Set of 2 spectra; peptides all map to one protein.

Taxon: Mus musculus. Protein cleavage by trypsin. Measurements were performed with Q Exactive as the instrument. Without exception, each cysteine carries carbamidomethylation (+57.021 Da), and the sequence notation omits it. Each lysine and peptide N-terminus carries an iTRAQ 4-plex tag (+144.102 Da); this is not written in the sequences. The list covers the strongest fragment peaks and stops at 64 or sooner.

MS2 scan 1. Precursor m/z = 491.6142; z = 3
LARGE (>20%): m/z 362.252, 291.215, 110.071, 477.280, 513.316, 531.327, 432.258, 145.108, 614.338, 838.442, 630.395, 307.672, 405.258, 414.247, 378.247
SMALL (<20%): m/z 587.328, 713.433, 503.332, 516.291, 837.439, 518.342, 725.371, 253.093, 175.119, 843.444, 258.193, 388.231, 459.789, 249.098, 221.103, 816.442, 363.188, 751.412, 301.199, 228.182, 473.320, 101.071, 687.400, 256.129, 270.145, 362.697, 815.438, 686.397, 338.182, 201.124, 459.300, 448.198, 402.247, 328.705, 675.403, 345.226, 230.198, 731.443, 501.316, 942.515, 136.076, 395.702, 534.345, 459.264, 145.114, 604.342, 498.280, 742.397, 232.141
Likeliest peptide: LSSVVTQHDAK, 99%
Peak assignments: 362.252 y2; 291.215 y1; 110.071 immonium H; 477.280 y3; 513.316 b4-H2O; 531.327 b4; 432.258 b3; 145.108 tag ion; 614.338 y4; 630.395 b5; 307.672 y4++; 414.247 b3-H2O; 713.433 b6-H2O; 503.332 a4; 725.371 y5-NH3; 253.093 HD internal; 843.444 y6; 258.193 b1; 363.188 y5-NH3++; 101.071 immonium Q; 362.697 y5-H2O++; 201.124 VT internal; 345.226 b2; 230.198 a1; 731.443 b6; 942.515 y7; 459.264 y3-H2O; 742.397 y5

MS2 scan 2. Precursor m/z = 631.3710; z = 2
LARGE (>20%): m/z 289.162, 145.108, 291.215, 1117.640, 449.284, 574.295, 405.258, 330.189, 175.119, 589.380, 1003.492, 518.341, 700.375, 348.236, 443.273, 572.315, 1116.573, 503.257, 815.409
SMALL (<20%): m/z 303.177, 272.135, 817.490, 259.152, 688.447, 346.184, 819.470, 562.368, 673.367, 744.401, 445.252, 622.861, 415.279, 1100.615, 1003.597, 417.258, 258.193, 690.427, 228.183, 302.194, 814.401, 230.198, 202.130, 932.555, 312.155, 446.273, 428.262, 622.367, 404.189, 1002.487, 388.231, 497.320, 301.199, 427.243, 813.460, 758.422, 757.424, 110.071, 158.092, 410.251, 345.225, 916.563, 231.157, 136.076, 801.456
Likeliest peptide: NSVEVALNK, 99%
Peak assignments: 145.108 tag ion; 291.215 y1; 574.295 b4; 405.258 y2; 589.380 y4; 518.341 y3; 817.490 y6; 259.152 b1; 688.447 y5; 346.184 b2; 673.367 b5; 744.401 b6; 445.252 b3; 622.861 p-NH3++; 1003.597 y8; 417.258 a3; 622.367 p-H2O++; 388.231 y2-NH3; 427.243 b3-H2O; 916.563 y7; 231.157 a1

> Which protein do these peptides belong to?
Tyrosine--tRNA ligase, cytoplasmic (Yars1, Q91WQ3).

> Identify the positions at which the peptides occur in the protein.
LSSVVTQHDAK (136-146), NSVEVALNK (311-319).

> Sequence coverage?
They account for 20 of the protein's 528 residues (4%).